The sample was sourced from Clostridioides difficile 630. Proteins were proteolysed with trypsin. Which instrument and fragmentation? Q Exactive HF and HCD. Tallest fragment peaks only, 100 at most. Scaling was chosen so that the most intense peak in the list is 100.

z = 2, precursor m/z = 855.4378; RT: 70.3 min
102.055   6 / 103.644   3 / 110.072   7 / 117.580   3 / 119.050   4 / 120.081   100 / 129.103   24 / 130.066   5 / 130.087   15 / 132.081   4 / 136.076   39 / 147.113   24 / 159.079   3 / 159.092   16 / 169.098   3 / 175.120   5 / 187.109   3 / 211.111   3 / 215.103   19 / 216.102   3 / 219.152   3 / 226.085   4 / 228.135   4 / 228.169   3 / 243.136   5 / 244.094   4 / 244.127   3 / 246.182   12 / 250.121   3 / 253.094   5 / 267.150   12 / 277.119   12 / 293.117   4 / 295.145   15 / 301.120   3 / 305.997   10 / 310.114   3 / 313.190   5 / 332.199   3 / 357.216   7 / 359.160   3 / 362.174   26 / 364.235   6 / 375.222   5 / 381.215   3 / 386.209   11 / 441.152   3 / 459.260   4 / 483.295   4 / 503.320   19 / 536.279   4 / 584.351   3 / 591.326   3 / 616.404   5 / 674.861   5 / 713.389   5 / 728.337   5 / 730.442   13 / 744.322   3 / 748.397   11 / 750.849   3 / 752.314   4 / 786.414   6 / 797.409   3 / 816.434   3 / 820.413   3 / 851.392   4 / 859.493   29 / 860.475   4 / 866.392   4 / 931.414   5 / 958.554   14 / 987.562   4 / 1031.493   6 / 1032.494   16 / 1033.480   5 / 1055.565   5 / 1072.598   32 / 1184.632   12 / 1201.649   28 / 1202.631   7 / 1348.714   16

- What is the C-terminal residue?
  Residue: lysine (K).

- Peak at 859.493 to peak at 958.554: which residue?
  The gap is 99.061, which matches valine (V), residue mass 99.068.

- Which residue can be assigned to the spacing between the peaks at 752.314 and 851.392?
  The distance between the peaks is 99.078, which fits the residue mass of valine (V), 99.068.

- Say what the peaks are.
  * 102.055 = immonium E
* 120.081 = immonium F
* 129.103 = y1-H2O
* 130.087 = y1-NH3
* 147.113 = y1
* 187.109 = a2
* 215.103 = b2
* 226.085 = internal-EN-H2O
* 228.135 = internal-NI
* 228.169 = y2-H2O
* 244.094 = internal-EN
* 246.182 = y2
* 267.150 = internal-FF-CO
* 277.119 = internal-FE
* 295.145 = internal-FF
* 357.216 = y3-H2O
* 362.174 = b3
* 375.222 = y3
* 503.320 = y4
* 616.404 = y5
* 674.861 = y11++
* 730.442 = y6
* 748.397 = y12++
* 752.314 = b6
* 797.409 = y13-NH3++
* 851.392 = b7
* 859.493 = y7
* 958.554 = y8
* 1055.565 = y9-NH3
* 1072.598 = y9
* 1184.632 = y10-NH3
* 1201.649 = y10
* 1348.714 = y11

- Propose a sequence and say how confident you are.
  VDFFENVENIKEVK (prob. 99%)

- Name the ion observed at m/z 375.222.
  m/z 375.222 is due to y3, that is, the last 3 residues (EVK), charge 1+.